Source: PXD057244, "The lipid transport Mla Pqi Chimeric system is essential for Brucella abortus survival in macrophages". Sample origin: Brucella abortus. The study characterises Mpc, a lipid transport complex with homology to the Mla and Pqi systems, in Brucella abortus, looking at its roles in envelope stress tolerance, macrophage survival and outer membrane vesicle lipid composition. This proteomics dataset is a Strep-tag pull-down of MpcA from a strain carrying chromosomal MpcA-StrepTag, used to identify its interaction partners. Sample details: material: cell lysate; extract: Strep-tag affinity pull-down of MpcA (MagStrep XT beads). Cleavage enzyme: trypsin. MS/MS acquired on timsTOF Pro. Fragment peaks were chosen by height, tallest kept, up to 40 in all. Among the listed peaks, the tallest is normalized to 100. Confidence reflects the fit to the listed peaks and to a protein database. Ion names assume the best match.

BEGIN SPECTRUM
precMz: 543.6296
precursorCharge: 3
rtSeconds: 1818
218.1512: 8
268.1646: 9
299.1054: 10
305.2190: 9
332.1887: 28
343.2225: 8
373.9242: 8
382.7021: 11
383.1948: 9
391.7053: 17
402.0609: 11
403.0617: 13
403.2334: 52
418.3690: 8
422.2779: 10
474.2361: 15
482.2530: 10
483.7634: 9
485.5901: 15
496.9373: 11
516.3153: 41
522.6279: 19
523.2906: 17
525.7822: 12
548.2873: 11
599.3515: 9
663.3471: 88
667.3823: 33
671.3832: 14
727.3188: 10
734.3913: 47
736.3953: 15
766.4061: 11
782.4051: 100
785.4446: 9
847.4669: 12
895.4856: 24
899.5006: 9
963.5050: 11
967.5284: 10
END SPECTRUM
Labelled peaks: y3 = 332.1887, y4 = 403.2334, y5 = 516.3153, y6 = 663.3471, y7 = 734.3913, y8 = 847.4669, b7 = 667.3823, b8 = 782.4051, b8(2+) = 391.7053, b9 = 895.4856, b10(2+) = 483.7634, y6-CH4SO = 599.3515, b8-H2O(2+) = 382.7021, b8-NH3(2+) = 383.1948, b11-H2O(2+) = 548.2873, int PAV = 268.1646
Best candidate: KPAVAAEDLAM(ox)IAGQK
Reliability: 90%
Next best: none found
Modified residues: oxidation on M11
Chemical formula: C70H121N19O23S
Theoretical neutral mass: 1627.8603 Da
Precursor mass error: +4.1 ppm
Share of listed intensity explained: 65%
Bonds covered: 7 of 15
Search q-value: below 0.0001
Taxon: Brucella abortus
Precursor neutral mass: 1627.867 Da
Stretches of unproven order: K1-E7, G14-K16